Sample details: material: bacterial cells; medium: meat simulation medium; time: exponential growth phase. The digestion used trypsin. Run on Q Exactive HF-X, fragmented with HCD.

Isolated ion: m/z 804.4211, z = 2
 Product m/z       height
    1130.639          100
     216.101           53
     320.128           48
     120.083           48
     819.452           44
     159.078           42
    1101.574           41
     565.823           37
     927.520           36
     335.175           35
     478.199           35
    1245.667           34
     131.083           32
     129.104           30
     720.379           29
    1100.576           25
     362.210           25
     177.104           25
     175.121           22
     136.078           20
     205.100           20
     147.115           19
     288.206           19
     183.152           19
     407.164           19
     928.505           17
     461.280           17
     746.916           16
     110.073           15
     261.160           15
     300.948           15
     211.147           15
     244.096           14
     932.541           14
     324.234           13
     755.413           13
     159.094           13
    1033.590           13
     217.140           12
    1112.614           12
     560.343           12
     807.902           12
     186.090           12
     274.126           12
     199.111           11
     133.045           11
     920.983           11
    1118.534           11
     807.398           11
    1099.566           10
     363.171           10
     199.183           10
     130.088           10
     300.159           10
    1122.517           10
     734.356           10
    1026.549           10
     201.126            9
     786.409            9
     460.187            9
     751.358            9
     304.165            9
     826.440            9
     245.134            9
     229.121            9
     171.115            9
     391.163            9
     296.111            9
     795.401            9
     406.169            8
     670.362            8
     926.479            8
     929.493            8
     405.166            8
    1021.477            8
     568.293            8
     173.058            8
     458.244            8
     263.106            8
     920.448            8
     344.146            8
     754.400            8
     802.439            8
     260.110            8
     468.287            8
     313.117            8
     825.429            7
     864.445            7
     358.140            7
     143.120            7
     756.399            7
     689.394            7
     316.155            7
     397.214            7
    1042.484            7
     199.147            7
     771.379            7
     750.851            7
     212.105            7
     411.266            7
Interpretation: SAGFDPTIVC(cam)VVTNK
Confidence: very high, 99%
Chemical formula: C70H114N18O23S
Monoisotopic mass: 1606.8025 Da
Precursor error: +15.6 ppm
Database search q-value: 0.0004
Matched peaks:
| m/z | ion |
|---|---|
| 147.115 | y1 |
| 261.160 | y2 |
| 362.210 | y3 |
| 461.280 | y4 |
| 560.343 | y5 |
| 720.379 | y6 |
| 819.452 | y7 |
| 932.541 | y8 |
| 1033.590 | y9 |
| 1130.639 | y10 |
| 565.823 | y10^2 |
| 1245.667 | y11 |
| 159.078 | b2 |
| 216.101 | b3 |
| 363.171 | b4 |
| 478.199 | b5 |
| 129.104 | y1-H2O |
| 130.088 | y1-NH3 |
| 1112.614 | y10-H2O |
| 460.187 | b5-H2O |
| 771.379 | b8-H2O |
| 131.083 | a2 |
| 335.175 | a4 |
| 320.128 | GFD internal |
| 391.163 | AGFD internal |
| 411.266 | PTIV internal |
| 120.083 | immonium F |
| 133.045 | immonium C(cam) |